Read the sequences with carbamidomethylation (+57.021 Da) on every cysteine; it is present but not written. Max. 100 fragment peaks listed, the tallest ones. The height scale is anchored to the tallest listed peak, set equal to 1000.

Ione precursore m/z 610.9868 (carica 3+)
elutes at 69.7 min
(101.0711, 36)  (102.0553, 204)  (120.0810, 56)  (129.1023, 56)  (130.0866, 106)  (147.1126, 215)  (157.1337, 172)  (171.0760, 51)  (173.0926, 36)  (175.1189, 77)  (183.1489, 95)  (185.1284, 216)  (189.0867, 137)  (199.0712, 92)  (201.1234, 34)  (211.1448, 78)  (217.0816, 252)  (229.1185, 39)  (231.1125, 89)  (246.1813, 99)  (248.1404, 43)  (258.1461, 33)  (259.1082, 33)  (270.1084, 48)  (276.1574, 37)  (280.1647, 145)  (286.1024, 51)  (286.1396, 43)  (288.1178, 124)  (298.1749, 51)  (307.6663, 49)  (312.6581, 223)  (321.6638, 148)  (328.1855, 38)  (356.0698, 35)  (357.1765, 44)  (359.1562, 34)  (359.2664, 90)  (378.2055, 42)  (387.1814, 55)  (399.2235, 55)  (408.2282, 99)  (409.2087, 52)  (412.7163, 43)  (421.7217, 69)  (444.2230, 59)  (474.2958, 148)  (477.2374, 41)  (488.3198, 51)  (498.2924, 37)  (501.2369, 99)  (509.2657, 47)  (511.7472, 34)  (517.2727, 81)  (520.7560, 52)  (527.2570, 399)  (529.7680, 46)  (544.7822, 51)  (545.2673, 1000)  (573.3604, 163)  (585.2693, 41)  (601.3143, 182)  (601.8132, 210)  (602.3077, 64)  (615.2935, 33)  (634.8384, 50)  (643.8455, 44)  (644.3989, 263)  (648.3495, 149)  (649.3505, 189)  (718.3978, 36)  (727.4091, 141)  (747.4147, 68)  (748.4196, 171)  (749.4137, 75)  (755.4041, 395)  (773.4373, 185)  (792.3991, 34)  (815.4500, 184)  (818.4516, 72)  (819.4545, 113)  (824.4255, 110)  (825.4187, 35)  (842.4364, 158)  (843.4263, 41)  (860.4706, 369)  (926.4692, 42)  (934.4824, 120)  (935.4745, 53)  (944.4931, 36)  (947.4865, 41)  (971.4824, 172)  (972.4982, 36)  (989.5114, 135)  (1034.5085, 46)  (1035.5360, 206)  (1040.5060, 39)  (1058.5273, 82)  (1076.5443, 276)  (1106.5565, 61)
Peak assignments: 147.1126: y1 +K | 246.1813: y2 +V | 359.2664: y3 +L | 474.2958: y4 +D | 573.3604: y5 +V | 644.3989: y6 +A | 773.4373: y7 +E | 860.4706: y8 +S | 989.5114: y9 +E | 1076.5443: y10 +S | 643.8455: y12++ +PL | 444.2230: b4 | 545.2673: b5 +T | 321.6638: b6++ +P | 755.4041: b7 +L | 378.2055: b7++ | 842.4364: b8 +S | 421.7217: b8++ | 971.4824: b9 +E | 129.1023: y1-H2O | 130.0866: y1-NH3 | 972.4982: y9-NH3 | 634.8384: y12-H2O++ | 527.2570: b5-H2O | 312.6581: b6-H2O++ | 824.4255: b8-H2O | 412.7163: b8-H2O++ | 477.2374: b9-H2O++ | 1040.5060: b10-H2O | 520.7560: b10-H2O++ | 585.2693: b11-H2O++ | 517.2727: a5 | 727.4091: a7 | 173.0926: internal-AT | 183.1489: internal-PL-CO | 189.0867: internal-ES-CO | 199.0712: internal-ES-H2O | 201.1234: internal-LS | 211.1448: internal-PL | 217.0816: internal-ES | 229.1185: internal-DL | 270.1084: internal-ESA-H2O | 280.1647: internal-PLS-H2O | 286.1396: internal-AVD | 288.1178: internal-ESA | 298.1749: internal-PLS | 328.1855: internal-VDL | 357.1765: internal-SATP | 399.2235: internal-TPLS | 102.0553: Imm-E
Rank 1: RESATPLSESEAVDLVK (secure)
Mods: none; Matched intensity: 64%; Cleavages seen: 13 of 16; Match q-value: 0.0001; From protein: Proteasome subunit beta (AXG93_154s1130, A0A176VI70); Protein positions: 186-202; Neutral mass: 1829.939 Da; Order taken from the database: R1-A4

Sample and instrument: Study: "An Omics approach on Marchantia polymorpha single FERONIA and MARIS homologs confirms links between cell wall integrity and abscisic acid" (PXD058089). Source species: Marchantia polymorpha. Sample conditions: run type: fraction series; material: thallus with rhizoids; pooled conditions: Tak-1, Tak-2, Mpfer-1, Mpmri-1; extract: strong cation exchange fractionation; fraction: SCX fraction 6. Digest: trypsin. Instrument: Q Exactive Plus; fragmentation: HCD.